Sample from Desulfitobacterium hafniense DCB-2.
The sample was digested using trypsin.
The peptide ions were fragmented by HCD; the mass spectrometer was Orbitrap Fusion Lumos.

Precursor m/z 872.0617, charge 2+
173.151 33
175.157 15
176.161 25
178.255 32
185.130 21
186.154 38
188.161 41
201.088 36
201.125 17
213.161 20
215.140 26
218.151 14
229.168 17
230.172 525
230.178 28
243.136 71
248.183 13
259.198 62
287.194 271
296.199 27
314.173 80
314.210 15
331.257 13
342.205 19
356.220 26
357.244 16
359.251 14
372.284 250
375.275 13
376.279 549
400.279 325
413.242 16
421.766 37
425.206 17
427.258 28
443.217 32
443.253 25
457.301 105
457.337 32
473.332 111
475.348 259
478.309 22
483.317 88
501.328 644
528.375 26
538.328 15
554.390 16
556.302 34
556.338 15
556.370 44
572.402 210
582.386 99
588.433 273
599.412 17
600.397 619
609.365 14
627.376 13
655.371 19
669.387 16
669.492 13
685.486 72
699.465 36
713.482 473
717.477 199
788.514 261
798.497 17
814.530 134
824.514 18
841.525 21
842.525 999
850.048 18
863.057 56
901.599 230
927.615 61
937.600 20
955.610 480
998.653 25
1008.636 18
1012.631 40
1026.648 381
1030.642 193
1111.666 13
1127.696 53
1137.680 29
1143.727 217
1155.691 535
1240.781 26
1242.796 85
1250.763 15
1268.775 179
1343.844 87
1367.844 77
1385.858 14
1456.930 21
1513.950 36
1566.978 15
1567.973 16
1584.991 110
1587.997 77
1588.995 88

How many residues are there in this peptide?
12 residues in total.

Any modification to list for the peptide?
Yes, specifically a TMT 6/10/11-plex tag on the N-terminus and a TMT 6/10/11-plex tag on K12.

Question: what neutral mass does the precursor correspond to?
1742.109 Da [(m/z − 1.00728) × 2].

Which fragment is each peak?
{"842.525": "b(6)", "501.328": "b(3)", "600.397": "b(4)", "376.279": "y(1)", "1155.691": "b(9)", "230.172": "intact tag", "955.610": "b(7)", "713.482": "b(5)", "1026.648": "b(8)", "400.279": "b(2)", "588.433": "y(3)", "287.194": "b(1)", "788.514": "y(5)", "475.348": "y(2)", "372.284": "a(2)", "901.599": "y(6)", "1143.727": "y(8)", "572.402": "a(4)", "717.477": "y(4)", "1030.642": "y(7)", "1268.775": "b(10)", "814.530": "a(6)", "473.332": "a(3)", "582.386": "b(4)-18", "483.317": "b(3)-18", "1343.844": "y(10)", "1242.796": "y(9)", "314.173": "int ELA", "1367.844": "b(11)", "685.486": "a(5)", "243.136": "int LE", "259.198": "a(1)", "927.615": "a(7)", "863.057": "prec-18^2", "1127.696": "a(9)", "1012.631": "y(7)-18", "201.088": "int AE", "699.465": "y(4)-18", "443.217": "int ELAE", "457.337": "y(2)-18", "1137.680": "b(9)-18", "427.258": "int LELA", "296.199": "int LTV-18", "356.220": "int LEL", "1240.781": "a(10)", "215.140": "int LT", "443.253": "int TVLE", "998.653": "a(8)", "1456.930": "y(11)", "185.130": "int LA", "937.600": "b(7)-18", "213.161": "int VL", "342.205": "int VLE", "1008.636": "b(8)-18", "824.514": "b(6)-18", "201.125": "int TV", "413.242": "int AELV", "314.210": "int LTV", "1250.763": "b(10)-18", "359.251": "y(1)-17"}

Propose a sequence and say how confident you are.
(tmt)-GLTVLELAELVK(tmt) (confident)

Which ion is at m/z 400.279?
m/z: 400.279 | Ion: b(2) | Description: the first 2 residues (GL), charge 1+

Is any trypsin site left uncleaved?
No missed sites.